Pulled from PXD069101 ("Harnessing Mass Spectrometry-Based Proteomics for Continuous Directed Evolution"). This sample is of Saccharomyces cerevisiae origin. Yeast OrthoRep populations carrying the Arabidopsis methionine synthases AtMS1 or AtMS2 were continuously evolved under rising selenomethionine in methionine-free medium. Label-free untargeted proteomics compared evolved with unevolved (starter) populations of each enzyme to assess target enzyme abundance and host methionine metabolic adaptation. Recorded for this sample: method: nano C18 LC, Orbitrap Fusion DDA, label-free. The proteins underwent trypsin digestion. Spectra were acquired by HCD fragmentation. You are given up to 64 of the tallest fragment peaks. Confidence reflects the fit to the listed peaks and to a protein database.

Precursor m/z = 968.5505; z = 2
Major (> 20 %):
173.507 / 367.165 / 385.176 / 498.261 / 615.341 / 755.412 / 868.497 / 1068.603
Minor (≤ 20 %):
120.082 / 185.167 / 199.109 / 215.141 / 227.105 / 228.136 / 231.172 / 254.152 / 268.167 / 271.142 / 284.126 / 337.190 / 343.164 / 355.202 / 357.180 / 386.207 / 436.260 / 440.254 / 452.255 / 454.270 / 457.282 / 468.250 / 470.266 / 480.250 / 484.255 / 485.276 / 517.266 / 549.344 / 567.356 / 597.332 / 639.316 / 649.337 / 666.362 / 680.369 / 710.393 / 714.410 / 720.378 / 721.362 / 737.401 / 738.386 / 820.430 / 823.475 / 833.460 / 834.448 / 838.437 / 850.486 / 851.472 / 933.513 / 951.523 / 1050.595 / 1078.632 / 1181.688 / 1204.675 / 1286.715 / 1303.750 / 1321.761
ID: ASLNVGNVLPLGSVPEGTIV (highly likely, 90%)
Mods: none | Chemical formula: C86H146N22O28 | Calculated mass: 1935.0677 Da | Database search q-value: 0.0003 | From protein: Large ribosomal subunit protein uL2B (RPL2B, P0CX46) | Protein's organism: Saccharomyces cerevisiae | Specificity: one end was not made by the enzyme
Fragment ions: 199.11: internal-PE-CO; 215.14: internal-TI; 227.11: internal-PE; 228.14: internal-LN; 231.17: y2; 254.15: b3-H2O; 268.17: internal-PLG; 271.14: internal-NVG; 284.13: internal-PEG; 355.20: internal-PLGS; 385.18: internal-PEGT; 386.21: b4; 454.27: internal-PLGSV; 457.28: a5; 468.25: b5-NH3; 485.28: b5; 498.26: internal-PEGTI; 597.33: y6-H2O; 615.34: y6; 639.32: b7-NH3; 714.41: y7; 737.40: b8-H2O; 738.39: b8-NH3; 755.41: b8; 850.49: b9-H2O; 851.47: b9-NH3; 868.50: b9; 1050.60: y11-H2O; 1068.60: y11; 1078.63: b11; 1181.69: y12; 1204.68: b13-H2O; 1303.75: b14-H2O; 1321.76: b14